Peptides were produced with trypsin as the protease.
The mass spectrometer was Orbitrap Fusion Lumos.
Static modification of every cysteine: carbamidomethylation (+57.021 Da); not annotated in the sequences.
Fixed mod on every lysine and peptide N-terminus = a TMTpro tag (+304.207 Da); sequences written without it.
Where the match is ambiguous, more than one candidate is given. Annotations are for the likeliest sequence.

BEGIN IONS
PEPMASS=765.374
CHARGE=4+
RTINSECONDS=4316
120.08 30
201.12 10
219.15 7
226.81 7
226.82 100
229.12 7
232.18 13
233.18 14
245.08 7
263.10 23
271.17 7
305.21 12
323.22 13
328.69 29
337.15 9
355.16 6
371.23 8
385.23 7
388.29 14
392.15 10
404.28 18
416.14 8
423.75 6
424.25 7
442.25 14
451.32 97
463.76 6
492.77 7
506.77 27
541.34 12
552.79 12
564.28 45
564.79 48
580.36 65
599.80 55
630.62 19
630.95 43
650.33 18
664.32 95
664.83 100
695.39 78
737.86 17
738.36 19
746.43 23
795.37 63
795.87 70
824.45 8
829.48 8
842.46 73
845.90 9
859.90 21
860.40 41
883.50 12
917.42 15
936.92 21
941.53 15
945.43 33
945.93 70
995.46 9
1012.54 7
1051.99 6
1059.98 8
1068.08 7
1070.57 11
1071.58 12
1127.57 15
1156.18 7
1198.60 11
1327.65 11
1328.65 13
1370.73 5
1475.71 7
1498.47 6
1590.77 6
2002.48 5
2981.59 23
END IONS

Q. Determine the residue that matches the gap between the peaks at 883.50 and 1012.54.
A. For a gap of 129.04, the match is glutamate (E), with residue mass 129.04.

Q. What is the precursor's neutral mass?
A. It comes to 3057.467 Da, via (m/z − 1.00728) × 4.

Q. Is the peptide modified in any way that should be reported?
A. No, nothing to report.

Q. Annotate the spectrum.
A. y(1) (451.32), y(2) (580.36), y(3) (695.39), y(4) (842.46), y(5) (941.53), y(6) (1070.57), b(1) (404.28), b(2) (541.34), b(2)(2+) (271.17), b(3)(2+) (328.69), b(4)(2+) (385.23), b(5) (883.50), b(5)(2+) (442.25), b(6) (1012.54), b(6)(2+) (506.77), b(7) (1127.57), b(7)(2+) (564.28), b(8) (1198.60), b(8)(2+) (599.80), b(9) (1327.65), b(9)(2+) (664.32), b(10)(2+) (737.86), b(11)(2+) (795.37), b(12)(2+) (859.90), b(14)(2+) (945.43), y(4)-18 (824.45), b(14)-17(2+) (936.92), internal DL-28 (201.12), internal DL (229.12), internal ED (245.08), internal FD (263.10), internal EFD (392.15), internal DENG (416.14), immonium F (120.08), whole tag (305.21), b(7)(2+) iso1 (564.79), b(9)(2+) iso1 (664.83), b(10)(2+) iso1 (738.36), b(11)(2+) iso1 (795.87), b(12)(2+) iso1 (860.40), b(14)(2+) iso1 (945.93), y(6) iso1 (1071.58), b(9) iso1 (1328.65)

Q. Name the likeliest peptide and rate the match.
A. VHDLNEDAEFDENGVEVFDEK (very strong)

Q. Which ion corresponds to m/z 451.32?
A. What appears at m/z 451.32 is y(1), namely the last residue (K), charge 1+.

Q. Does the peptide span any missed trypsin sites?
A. None present.